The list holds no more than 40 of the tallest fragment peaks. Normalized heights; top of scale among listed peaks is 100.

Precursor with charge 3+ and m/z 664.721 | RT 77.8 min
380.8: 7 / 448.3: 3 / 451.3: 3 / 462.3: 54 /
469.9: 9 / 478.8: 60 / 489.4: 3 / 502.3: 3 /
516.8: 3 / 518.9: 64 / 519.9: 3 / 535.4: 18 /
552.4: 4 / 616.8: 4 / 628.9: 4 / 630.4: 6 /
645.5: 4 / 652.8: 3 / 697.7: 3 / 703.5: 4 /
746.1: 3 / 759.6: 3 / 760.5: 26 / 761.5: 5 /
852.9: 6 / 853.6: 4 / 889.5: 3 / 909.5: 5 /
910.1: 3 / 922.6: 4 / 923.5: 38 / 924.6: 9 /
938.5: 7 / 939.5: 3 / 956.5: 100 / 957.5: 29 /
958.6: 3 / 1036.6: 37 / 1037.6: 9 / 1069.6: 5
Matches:
- (tmtpro)-IATLGYLPTQQDVLR (confidence 0.99)
Monoisotopic mass: 1991.1376 Da; Backbone bonds with an ion: 8 of 14; Neutral mass: 1991.141 Da; Order taken from the database: I1-A2, T3-L4, P8-Q10, D12-L14
Peak labels: b6++ at 462.3 | y8-H2O++ at 469.9 | y8++ at 478.8 | b2+ at 489.4 | y4+ at 502.3 | b7++ at 518.9 | y9++ at 535.4 | y10++ at 616.8 | y5+ at 630.4 | y11++ at 645.5 | b4+ at 703.5 | b11++ at 746.1 | b5+ at 760.5 | b5+ 13C at 761.5 | b14++ at 909.5 | b6+ at 923.5 | b6+ 13C at 924.6 | y8-H2O+ at 938.5 | y8+ at 956.5 | y8+ 13C at 957.5 | b7+ at 1036.6 | b7+ 13C at 1037.6 | y9+ at 1069.6

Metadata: Derived from Homo sapiens. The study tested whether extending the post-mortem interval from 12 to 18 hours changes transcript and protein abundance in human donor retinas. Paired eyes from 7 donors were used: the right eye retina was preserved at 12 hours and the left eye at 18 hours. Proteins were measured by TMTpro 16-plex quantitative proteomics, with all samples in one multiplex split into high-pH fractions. Experimental condition: material: retina (macular punch inferior to fovea); mixed in multiplex: post-mortem interval 12 h and 18 h, 7 donors; fraction: high pH fraction 30% acetonitrile. Proteins were subjected to digestion with trypsin. The peptide ions were fragmented by CID; the mass spectrometer was Orbitrap Eclipse. The fragment scans are low resolution (about ±0.5 m/z).